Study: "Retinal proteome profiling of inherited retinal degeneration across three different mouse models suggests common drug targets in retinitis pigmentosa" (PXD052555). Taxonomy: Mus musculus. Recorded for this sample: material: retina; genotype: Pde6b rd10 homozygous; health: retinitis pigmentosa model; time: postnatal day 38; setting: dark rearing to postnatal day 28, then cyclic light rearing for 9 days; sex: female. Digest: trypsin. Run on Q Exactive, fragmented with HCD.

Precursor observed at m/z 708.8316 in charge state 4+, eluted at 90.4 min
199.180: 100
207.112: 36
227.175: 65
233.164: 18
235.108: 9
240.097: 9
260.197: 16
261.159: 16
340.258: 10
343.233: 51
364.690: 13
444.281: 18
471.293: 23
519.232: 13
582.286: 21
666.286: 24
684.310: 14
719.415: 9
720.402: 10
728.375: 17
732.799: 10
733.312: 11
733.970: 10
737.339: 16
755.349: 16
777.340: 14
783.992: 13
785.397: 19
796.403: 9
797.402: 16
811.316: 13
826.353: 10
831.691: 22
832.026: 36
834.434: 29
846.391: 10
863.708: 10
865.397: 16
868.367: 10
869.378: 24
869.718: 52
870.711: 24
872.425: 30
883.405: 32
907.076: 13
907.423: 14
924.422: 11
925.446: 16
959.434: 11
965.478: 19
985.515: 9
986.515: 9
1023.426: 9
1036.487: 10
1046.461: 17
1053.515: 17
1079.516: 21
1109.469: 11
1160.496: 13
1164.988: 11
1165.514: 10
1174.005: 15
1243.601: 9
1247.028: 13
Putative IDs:
1) IIIFEQENFQGHSHELSGPC(+57.02)PNLK with a calcium ion in place of two protons (+37.947 Da); the site is not settled	0.40
Precursor neutral mass: 2831.297 Da
What each peak is:
199.180: a2
227.175: b2
260.197: y2
340.258: b3
364.690: y6²⁺
471.293: y4
684.310: y18³⁺
728.375: y6
785.397: y7
831.691: y21³⁺
832.026: y21³⁺+i
869.378: y22³⁺
869.718: y22³⁺+i
872.425: y8
907.076: y23³⁺
985.515: y9
986.515: y9+i
1164.988: y20-NH3²⁺
1247.028: y21²⁺